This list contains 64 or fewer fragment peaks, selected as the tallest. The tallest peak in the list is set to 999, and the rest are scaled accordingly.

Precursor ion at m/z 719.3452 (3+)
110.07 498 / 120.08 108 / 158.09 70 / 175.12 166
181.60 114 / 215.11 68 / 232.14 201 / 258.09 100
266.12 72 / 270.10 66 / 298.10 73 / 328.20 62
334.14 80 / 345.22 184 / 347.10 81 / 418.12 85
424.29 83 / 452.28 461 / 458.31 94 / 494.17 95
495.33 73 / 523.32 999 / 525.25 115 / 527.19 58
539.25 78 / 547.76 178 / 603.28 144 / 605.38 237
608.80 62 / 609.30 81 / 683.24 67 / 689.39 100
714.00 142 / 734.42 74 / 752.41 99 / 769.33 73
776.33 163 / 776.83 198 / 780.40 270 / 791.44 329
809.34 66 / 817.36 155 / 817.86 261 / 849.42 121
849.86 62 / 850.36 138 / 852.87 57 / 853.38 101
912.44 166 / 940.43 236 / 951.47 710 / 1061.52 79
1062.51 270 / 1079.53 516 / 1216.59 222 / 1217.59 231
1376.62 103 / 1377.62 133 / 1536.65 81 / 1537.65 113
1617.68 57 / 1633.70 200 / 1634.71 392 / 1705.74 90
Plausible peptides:
1. (tmtpro)-FAPC(cam)C(cam)HQC(cam)GEFIIGR [near certain, 99%]
Monoisotopic mass: 2155.0086 Da; Share of listed intensity explained: 88%; From protein: LIM and senescent cell antigen-like-containing domain protein 1 (Lims1, Q99JW4); Residues: 67-81; Protein's organism: Mus musculus; Peptide ends: one end was not made by the enzyme; Order not fixed by the main ion series: none
Fragment ions:
110.07	Imm-H
120.08	Imm-F
158.09	y1-NH3
175.12	y1
215.11	y2-NH3
232.14	y2
258.09	int. PC(cam)
266.12	int. HQ
270.10	int. C(cam)H-CO
298.10	int. C(cam)H
328.20	y3-NH3
334.14	int. GEF
345.22	y3
347.10	int. C(cam)GE
418.12	int. PC(cam)C(cam)
424.29	a1
452.28	b1
458.31	y4
494.17	int. C(cam)GEF
495.33	a2
523.32	b2
539.25	b6++
603.28	b7++
605.38	y5
608.80	y10++
609.30	y10++ isotope
683.24	int. PC(cam)C(cam)HQ
734.42	y6
752.41	a4
776.33	b10++
776.83	b10++ isotope
780.40	b4
791.44	y7
817.36	y13++
817.86	y13++ isotope
849.86	b11++
852.87	y14++
853.38	y14++ isotope
912.44	a5
940.43	b5
951.47	y8
1061.52	y9-H2O
1062.51	y9-NH3
1079.53	y9
1216.59	y10
1217.59	y10 isotope
1376.62	y11
1377.62	y11 isotope
1536.65	y12
1537.65	y12 isotope
1633.70	y13
1634.71	y13 isotope

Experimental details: Taxonomy: Mus musculus. The study develops a luminescence-based high-throughput assay for GLUT4 translocation and identifies a small-molecule insulin sensitizer that acts through Unc119 proteins, independently of PPAR. Proteomics samples were TMTpro 16-plex labelled, pooled and fractionated, so each run holds a mix of conditions. Conditions of this sample: multiplex: pooled TMTpro-16plex channels of mixed experimental conditions. The proteins underwent trypsin digestion. Data were collected with HCD fragmentation on Orbitrap Eclipse.